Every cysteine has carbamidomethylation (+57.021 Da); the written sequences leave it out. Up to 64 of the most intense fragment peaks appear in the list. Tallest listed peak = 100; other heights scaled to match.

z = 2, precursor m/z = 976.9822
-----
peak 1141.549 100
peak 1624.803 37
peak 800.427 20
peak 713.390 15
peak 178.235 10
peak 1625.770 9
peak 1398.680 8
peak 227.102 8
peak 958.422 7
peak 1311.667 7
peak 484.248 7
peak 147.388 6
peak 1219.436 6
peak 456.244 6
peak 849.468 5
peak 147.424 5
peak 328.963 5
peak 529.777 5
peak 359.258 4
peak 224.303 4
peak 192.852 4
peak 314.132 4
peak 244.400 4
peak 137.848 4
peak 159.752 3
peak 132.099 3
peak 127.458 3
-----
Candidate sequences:
- GASLPESGLPEDSPPSSLGR: 0.90
Theoretical neutral mass: 1951.9487 Da
Error: +0.6 ppm
Source protein: Active breakpoint cluster region-related protein (LOC113499010, A0A7E5W3B9)
Position in protein: 252-271
Taxon: Trichoplusia ni
Neutral mass: 1951.950 Da
Residues the ladder does not order: G1-L4, P5-E6, G8-L9, P10-D12, P14-R20
Ion assignments:
-----
peak 1141.549 100 y11
peak 1624.803 37 y16
peak 800.427 20 y8
peak 713.390 15 y7
peak 178.235 10 unknown
peak 1625.770 9 unknown
peak 1398.680 8 y14
peak 227.102 8 PE internal
peak 958.422 7 unknown
peak 1311.667 7 y13
peak 484.248 7 unknown
peak 147.388 6 unknown
peak 1219.436 6 unknown
peak 456.244 6 unknown
peak 849.468 5 unknown
peak 147.424 5 unknown
peak 328.963 5 unknown
peak 529.777 5 unknown
peak 359.258 4 unknown
peak 224.303 4 unknown
peak 192.852 4 unknown
peak 314.132 4 unknown
peak 244.400 4 unknown
peak 137.848 4 unknown
peak 159.752 3 unknown
peak 132.099 3 unknown
peak 127.458 3 unknown
-----

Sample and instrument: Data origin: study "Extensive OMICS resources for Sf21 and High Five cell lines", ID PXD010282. The study's record names Spodoptera frugiperda and Trichoplusia ni. Experimental condition: strain: High Five; material: cells; extract: tryptic peptides, high pH reversed-phase prefractionated; method: MaxQuant Andromeda peak list, HCD FTMS. The peptides come from proteins digested with trypsin. The peak lists were processed by MaxQuant, which moves fragments of known charge to their 1+ m/z.